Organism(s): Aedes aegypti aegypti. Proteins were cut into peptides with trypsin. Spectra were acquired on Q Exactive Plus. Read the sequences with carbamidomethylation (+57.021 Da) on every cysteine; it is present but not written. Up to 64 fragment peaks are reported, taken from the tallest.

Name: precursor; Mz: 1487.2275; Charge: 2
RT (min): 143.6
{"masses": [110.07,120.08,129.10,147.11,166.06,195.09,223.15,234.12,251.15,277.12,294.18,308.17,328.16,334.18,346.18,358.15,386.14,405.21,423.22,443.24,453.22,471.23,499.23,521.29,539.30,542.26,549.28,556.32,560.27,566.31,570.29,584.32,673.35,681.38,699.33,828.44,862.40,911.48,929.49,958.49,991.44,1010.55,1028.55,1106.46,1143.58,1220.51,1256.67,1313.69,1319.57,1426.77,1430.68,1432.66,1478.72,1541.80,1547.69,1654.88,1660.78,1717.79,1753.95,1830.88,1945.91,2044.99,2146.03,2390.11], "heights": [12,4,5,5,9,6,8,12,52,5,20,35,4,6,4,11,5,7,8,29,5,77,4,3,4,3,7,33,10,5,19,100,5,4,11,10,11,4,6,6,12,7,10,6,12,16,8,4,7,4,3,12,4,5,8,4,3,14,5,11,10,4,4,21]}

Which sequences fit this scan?
LHGYLPFTVDLGLDLVNDEYEFEFK
Match probability: 99%
Lower-ranked matches: nothing close

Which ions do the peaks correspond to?
* 110.07 = H immonium
* 120.08 = F immonium
* 129.10 = y1-H2O+
* 147.11 = y1+
* 195.09 = int. HG
* 223.15 = a2+
* 251.15 = b2+
* 277.12 = int. EF
* 294.18 = y2+
* 308.17 = b3+
* 328.16 = int. PFT-H2O
* 334.18 = int. GYL
* 346.18 = int. PFT
* 358.15 = int. HGY
* 405.21 = y3-H2O+
* 423.22 = y3+
* 443.24 = a4+
* 453.22 = b4-H2O+
* 471.23 = b4+
* 556.32 = a5+
* 560.27 = int. PFTVD
* 566.31 = b5-H2O+
* 570.29 = y4+
* 584.32 = b5+
* 673.35 = int. PFTVDL
* 681.38 = b6+
* 699.33 = y5+
* 828.44 = b7+
* 862.40 = y6+
* 911.48 = b8-H2O+
* 929.49 = b8+
* 991.44 = y7+
* 1010.55 = b9-H2O+
* 1028.55 = b9+
* 1106.46 = y8+
* 1143.58 = b10+
* 1220.51 = y9+
* 1256.67 = b11+
* 1313.69 = b12+
* 1319.57 = y10+
* 1426.77 = b13+
* 1430.68 = y24++
* 1432.66 = y11+
* 1478.72 = p-NH3++
* 1541.80 = b14+
* 1547.69 = y12+
* 1654.88 = b15+
* 1660.78 = y13+
* 1717.79 = y14+
* 1753.95 = b16+
* 1830.88 = y15+
* 1945.91 = y16+
* 2044.99 = y17+
* 2146.03 = y18+

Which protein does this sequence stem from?
AAEL006138-PA (AaeL_AAEL006138, A0A1S4FCW2), residues 1243 to 1267 (shared; other genes: 1).

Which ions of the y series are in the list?
y1, y2, y3, y4, y5, y6, y7, y8, y9, y10, y11, y12, y13, y14, y15, y16, y17, y18 and y24.